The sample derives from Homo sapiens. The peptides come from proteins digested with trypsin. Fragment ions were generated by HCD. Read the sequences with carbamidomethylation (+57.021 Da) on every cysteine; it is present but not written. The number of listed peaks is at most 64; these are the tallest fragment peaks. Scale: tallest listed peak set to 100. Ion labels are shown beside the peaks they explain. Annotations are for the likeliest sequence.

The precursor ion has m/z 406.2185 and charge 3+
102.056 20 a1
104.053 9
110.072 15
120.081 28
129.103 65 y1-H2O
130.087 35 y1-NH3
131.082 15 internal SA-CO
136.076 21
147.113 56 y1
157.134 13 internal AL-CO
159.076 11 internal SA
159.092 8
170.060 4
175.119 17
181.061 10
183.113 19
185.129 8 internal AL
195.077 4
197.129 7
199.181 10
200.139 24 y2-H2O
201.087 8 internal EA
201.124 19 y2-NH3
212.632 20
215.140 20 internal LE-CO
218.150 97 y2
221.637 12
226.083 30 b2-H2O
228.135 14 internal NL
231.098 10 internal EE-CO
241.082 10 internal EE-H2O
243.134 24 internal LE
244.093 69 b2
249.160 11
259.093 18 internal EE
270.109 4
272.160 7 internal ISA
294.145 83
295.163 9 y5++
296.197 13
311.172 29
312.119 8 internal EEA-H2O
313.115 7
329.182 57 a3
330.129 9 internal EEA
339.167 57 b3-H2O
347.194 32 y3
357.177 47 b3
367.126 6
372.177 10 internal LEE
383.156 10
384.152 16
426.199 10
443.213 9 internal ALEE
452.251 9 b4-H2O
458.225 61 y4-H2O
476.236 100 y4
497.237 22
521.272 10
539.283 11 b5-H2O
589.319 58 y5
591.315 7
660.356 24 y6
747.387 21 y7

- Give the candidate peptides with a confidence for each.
  ENLISALEEAK [0.99]

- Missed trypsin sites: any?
  None.

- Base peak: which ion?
  The peak at m/z 476.236 is the ion y4, which here means the last 4 residues (EEAK), charge 1+.